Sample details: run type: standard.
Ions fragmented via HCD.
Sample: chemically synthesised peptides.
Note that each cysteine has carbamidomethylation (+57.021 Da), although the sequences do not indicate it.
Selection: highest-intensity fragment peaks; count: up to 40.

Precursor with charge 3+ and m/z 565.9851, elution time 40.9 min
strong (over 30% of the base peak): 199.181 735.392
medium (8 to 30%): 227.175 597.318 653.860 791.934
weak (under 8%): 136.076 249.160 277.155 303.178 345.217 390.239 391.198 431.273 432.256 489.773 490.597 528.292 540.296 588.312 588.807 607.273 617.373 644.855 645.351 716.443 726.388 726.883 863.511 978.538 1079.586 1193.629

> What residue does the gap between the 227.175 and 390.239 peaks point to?
Gap of 163.064 observed, consistent with residue mass 163.063 for tyrosine (Y).

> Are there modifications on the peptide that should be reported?
Negative.

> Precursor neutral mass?
1694.933 Da [(m/z − 1.00728) × 3].

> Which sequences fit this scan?
IIYLNTDFVSVKQR
Assignment confidence: almost certain

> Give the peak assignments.
mz,ion
136.076,imm Y
199.181,a2
227.175,b2
249.160,int IY-CO
277.155,int IY
303.178,y2
390.239,b3
391.198,int YLN
431.273,y3
432.256,y7++
489.773,y8++
490.597,y12+++
528.292,y13+++
540.296,y9++
588.312,y10-H2O++
588.807,y10-NH3++
597.318,y10++
644.855,y11-H2O++
645.351,y11-NH3++
653.860,y11++
716.443,y6
726.388,y12-H2O++
726.883,y12-NH3++
735.392,y12++
791.934,y13++
863.511,y7
978.538,y8
1079.586,b9
1193.629,y10